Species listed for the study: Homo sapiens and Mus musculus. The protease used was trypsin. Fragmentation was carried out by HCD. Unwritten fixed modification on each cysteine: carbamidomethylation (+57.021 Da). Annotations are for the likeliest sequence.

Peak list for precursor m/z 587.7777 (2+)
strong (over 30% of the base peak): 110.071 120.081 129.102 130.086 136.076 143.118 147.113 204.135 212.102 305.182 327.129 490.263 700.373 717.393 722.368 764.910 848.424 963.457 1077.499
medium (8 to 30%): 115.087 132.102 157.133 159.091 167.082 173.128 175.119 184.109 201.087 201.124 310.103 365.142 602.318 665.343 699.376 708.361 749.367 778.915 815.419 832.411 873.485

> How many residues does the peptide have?
Residues: 11.

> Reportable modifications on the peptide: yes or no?
Modifications to report: none.

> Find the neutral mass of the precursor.
First m/z − 1.00728, then × 2: 1173.541 Da.

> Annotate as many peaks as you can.
1077.499: y10; 129.102: y1-18; 490.263: y5; 963.457: y9; 327.129: b3; 147.113: y1; 717.393: y7; 130.086: y1-17; 212.102: b2; 848.424: y8; 305.182: y3; 204.135: y2; 699.376: y7-18; 184.109: a2; 310.103: b3-17

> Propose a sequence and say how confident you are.
PNDMQVGQTGK (very strong, 99%)

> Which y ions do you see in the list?
y1, y2, y3, y5, y7, y8, y9 and y10.